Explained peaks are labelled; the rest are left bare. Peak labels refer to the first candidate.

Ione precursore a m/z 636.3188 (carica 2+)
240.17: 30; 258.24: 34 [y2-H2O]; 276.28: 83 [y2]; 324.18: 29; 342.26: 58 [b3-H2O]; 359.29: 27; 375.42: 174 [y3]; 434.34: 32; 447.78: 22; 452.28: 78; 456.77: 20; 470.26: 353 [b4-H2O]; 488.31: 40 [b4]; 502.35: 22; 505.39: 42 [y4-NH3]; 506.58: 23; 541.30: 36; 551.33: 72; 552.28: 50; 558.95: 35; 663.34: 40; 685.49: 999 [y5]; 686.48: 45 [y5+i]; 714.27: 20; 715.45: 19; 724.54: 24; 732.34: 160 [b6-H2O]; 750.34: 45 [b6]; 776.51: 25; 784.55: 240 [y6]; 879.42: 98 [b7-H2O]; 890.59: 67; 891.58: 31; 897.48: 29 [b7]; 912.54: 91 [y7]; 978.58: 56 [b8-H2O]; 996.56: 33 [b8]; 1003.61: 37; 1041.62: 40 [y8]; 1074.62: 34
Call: ETEQVYFVTR (prob. 99%)
Modified residues: none; Elemental formula: C57H86N14O19; Theoretical neutral mass: 1270.6194 Da; Mass error: +2.9 ppm; Explained intensity: 77%; Bonds covered: 7 of 9; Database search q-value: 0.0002; Neutral mass: 1270.623 Da

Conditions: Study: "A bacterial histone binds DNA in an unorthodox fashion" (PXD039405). Sample details: organism: Bdellovibrio bacteriovorus; material: cells; extract: sucrose gradient top fraction (soluble cytosolic proteins); method: LTQ Orbitrap Velos, CID, 120 min stepped gradient. The proteins had been digested by trypsin. Method used for fragmentation: CID. Expect fragment mass errors of up to 0.5 m/z.